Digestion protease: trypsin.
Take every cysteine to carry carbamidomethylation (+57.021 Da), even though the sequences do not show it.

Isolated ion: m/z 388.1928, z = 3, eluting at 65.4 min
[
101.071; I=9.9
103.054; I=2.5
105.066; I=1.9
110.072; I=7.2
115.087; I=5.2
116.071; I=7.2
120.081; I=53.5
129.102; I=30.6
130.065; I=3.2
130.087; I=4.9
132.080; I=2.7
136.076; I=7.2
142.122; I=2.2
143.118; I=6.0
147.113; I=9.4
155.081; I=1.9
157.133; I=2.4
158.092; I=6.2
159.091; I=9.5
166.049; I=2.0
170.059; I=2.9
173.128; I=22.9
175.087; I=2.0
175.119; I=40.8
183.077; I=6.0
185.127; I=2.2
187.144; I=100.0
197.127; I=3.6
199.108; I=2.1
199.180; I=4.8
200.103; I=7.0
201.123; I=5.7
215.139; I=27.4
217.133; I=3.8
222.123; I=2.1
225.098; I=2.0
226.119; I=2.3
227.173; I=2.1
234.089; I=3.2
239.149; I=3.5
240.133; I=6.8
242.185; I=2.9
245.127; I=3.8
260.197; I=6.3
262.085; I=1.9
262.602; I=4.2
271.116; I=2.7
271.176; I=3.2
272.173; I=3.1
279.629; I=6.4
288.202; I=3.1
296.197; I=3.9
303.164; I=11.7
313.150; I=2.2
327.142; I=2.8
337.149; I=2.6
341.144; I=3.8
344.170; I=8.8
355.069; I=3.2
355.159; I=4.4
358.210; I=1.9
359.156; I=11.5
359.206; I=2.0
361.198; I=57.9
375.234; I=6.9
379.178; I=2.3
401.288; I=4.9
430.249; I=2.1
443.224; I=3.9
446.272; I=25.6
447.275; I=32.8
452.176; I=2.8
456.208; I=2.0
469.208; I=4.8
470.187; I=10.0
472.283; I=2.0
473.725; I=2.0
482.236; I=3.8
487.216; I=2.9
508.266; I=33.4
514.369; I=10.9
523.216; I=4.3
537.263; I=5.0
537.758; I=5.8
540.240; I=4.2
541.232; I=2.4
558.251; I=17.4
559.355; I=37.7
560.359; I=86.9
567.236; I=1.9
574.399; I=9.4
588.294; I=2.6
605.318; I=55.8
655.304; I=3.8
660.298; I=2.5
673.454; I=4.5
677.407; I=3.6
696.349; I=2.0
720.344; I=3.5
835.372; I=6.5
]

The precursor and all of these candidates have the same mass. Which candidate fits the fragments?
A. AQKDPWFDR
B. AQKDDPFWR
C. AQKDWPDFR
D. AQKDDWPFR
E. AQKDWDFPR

AQKDDPFWR, labeled B.

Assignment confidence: 0.99
Fragment assignments: {"y2": 361.198, "y4": 605.318, "imm F": 120.081, "y1": 175.119, "y3": 508.266, "b5": 558.251, "y4^2+": 303.164, "internal KDD": 359.156, "imm Q": 101.071, "imm W": 159.091, "y2-NH3": 344.170, "b2": 200.103, "y6": 835.372, "b5^2+": 279.629, "y1-NH3": 158.092, "b2-NH3": 183.077, "y8-NH3^2+": 537.758, "y8-H2O^2+": 537.263, "b5-H2O": 540.240, "b4": 443.224, "y7^2+": 482.236, "b6": 655.304, "y5": 720.344, "internal QKDD": 487.216, "b5-NH3^2+": 271.116, "y4-NH3": 588.294, "internal KDDP": 456.208, "y7-NH3^2+": 473.725}